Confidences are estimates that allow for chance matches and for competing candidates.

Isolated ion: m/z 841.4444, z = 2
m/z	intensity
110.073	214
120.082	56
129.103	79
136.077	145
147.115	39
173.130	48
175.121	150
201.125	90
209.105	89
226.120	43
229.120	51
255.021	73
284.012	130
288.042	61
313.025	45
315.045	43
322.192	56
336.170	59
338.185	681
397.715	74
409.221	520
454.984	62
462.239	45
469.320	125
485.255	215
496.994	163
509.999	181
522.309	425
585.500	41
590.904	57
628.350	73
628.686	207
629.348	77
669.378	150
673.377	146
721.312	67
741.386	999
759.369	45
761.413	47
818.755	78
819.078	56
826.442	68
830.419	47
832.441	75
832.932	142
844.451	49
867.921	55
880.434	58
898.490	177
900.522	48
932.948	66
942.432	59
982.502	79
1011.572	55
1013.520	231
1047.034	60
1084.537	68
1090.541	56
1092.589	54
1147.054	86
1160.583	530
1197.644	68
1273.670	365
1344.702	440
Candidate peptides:
1. TVHAIFDTQAIFYR (99%)
Precursor error: +7.0 ppm
Share of listed intensity explained: 66%
Protein match: Calpain-6 (CAPN6, Q9Y6Q1)
Location: 558-571
Protein's organism: Homo sapiens
What each peak is: [(175.121, "y1+ +R"), (485.255, "y3+ +FY"), (898.490, "y7+"), (1160.583, "y9+ +FD"), (1273.670, "y10+ +I"), (741.386, "y12++ +HA"), (201.125, "b2+ +TV"), (338.185, "b3+ +H"), (409.221, "b4+ +A"), (522.309, "b5+ +I"), (669.378, "b6+ +F"), (1013.520, "b9+ +DTQ"), (1197.644, "b11+ +AI"), (1344.702, "b12+ +F"), (173.130, "a2+"), (832.441, "precursor-H2O++"), (832.932, "precursor-NH3++"), (209.105, "internal-HA"), (322.192, "internal-HAI"), (110.073, "immonium H"), (120.082, "immonium F"), (136.077, "immonium Y")]

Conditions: The biological material was derived from Homo sapiens. Fragmentation method: HCD.